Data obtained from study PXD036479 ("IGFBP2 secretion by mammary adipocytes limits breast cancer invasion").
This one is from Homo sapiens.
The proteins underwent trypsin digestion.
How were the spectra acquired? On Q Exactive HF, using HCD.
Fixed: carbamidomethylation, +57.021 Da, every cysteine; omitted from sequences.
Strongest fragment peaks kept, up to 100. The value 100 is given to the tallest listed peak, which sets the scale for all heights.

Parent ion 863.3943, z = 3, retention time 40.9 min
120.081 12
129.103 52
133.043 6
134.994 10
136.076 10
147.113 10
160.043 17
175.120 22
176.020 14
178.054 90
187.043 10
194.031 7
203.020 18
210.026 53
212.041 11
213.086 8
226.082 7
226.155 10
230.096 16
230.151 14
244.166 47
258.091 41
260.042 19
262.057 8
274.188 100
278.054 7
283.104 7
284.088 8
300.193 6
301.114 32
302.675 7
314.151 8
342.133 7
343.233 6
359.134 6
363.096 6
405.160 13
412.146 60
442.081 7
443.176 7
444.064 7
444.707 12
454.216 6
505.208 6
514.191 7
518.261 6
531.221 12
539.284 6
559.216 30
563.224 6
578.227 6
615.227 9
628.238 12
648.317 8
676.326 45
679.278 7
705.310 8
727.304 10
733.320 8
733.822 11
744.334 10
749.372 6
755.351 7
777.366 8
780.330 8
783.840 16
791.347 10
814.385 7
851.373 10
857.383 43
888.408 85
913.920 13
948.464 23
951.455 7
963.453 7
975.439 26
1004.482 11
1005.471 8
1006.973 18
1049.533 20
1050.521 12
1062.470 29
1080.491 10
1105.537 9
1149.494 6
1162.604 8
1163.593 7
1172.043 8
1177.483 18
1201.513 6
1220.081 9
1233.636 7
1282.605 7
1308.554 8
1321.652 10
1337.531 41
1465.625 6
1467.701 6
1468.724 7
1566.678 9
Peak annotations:
| m/z | ion |
|---|---|
| 175.120 | y1 +R |
| 274.188 | y2 +V |
| 518.261 | y4 +ED |
| 676.326 | y6 +SA |
| 791.347 | y7 +D |
| 888.408 | y8 +P |
| 444.707 | y8(2+) |
| 975.439 | y9 +S |
| 1062.470 | y10 +S |
| 1177.483 | y11 +D |
| 1337.531 | y12 +C |
| 1465.625 | y13 +K |
| 733.320 | y13(2+) |
| 1566.678 | y14 +T |
| 783.840 | y14(2+) |
| 857.383 | y15(2+) +F |
| 913.920 | y16(2+) +L |
| 963.453 | y17(2+) +V |
| 1006.973 | y18(2+) +S |
| 1080.491 | y19(2+) +F |
| 301.114 | b3 +QDG |
| 226.082 | b2-H2O |
| 283.104 | b3-H2O |
| 284.088 | b3-NH3 |
| 412.146 | b4-NH3 |
| 559.216 | b5-NH3 |
| 744.334 | b7-H2O |
| 1004.482 | b9-H2O |
| 1005.471 | b9-NH3 |
| 1105.537 | b10-H2O |
| 1233.636 | b11-H2O |
| 1149.494 | b21-NH3(2+) |
| 213.086 | internal PD |
| 230.151 | internal TK |
| 300.193 | internal SVL |
| 363.096 | internal CDS |
| 505.208 | internal TKCD |
| 615.227 | internal PDSAED |
| 120.081 | F immonium |
| 133.043 | C(cam) immonium |
| 733.822 | y13(2+) isotope |
Potential peptides:
* QDGQFSVLFTKCDSSPDSAEDVR: 99%
Formula: C108H166N30O42S | Error: +4.4 ppm | Share of listed intensity explained: 50% | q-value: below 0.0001 | Species: Bos taurus | Order taken from the database: Q1-G3, S18-A19, E20-D21